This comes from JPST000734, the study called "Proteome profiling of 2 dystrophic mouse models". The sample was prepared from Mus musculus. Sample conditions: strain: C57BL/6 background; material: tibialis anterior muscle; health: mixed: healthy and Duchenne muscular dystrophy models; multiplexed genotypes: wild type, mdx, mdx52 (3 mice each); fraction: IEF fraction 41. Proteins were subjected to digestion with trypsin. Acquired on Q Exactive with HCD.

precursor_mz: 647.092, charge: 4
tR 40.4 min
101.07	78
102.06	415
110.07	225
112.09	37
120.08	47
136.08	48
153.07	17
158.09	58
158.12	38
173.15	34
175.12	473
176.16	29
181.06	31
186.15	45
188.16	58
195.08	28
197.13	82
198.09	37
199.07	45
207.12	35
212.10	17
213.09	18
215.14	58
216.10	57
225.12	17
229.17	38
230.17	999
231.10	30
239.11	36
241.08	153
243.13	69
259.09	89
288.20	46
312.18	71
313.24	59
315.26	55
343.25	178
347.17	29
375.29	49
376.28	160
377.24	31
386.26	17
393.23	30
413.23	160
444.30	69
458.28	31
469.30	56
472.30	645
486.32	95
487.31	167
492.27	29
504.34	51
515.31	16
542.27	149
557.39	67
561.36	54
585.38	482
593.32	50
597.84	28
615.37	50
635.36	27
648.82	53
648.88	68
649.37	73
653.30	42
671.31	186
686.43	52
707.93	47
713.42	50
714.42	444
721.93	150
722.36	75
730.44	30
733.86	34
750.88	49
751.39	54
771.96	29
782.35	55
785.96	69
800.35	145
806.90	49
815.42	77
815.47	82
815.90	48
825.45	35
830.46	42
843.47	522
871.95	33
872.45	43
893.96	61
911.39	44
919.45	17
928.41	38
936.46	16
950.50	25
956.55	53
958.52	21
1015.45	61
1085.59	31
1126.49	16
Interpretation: [+229.1629]-GLLQAFELLK[+100.0160]QSQEEETHR (25%)
Precursor neutral mass: 2584.339 Da
Labelled peaks: Q immonium (101.07) | E immonium (102.06) | H immonium (110.07) | R-NH3 immonium (112.09) | F immonium (120.08) | y1-NH3 (158.09) | y1 (175.12) | y3++ (207.12) | whole tag (230.17) | y2 (312.18) | y3 (413.23) | y4 (542.27) | y5-H2O (653.30) | y5 (671.31) | b10++ (721.93) | y6-H2O (782.35) | b11++ (785.96) | y6 (800.35) | y7-NH3 (911.39) | y7 (928.41) | y8 (1015.45) | y9-NH3 (1126.49)